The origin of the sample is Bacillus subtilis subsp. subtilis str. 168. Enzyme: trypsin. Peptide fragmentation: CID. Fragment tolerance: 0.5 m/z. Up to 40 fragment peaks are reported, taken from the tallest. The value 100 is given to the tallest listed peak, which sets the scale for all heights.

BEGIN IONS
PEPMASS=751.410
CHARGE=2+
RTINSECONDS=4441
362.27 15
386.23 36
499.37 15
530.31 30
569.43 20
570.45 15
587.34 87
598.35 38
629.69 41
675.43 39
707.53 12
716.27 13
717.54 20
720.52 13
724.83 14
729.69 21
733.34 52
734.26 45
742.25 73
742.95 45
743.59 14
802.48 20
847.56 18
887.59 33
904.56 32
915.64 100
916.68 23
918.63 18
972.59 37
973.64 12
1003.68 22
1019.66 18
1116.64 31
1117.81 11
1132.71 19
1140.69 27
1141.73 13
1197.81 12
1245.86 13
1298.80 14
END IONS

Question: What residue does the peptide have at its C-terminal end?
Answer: K, lysine.

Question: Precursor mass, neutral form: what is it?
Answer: That works out to 1500.805 Da: (m/z − 1.00728) × 2.

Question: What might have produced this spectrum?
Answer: RNDLVFGIGPAGTGK - 0.99

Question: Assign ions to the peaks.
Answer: y4 (362.27), y6 +PA (530.31), y7 +G (587.34), y10 +FGI (904.56), y11 +V (1003.68), y12 +L (1116.64), b3 +RND (386.23), b4 +L (499.37), b5 +V (598.35), b7 +FG (802.48), b8 +I (915.64), b9 +G (972.59), b11 +PA (1140.69), b12 +G (1197.81), b13 +T (1298.80), y7-H2O (569.43), a6 (717.54), prec-H2O^2+ (742.25), b8 isotope (916.68), b9 isotope (973.64), y12 isotope (1117.81), b11 isotope (1141.73)

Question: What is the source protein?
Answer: PhoH-like protein (phoH, P46343), residues 129 to 143.

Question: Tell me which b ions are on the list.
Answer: b3, b4, b5, b7, b8, b9, b11, b12 and b13.

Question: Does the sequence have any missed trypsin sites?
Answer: 1 altogether: after R1.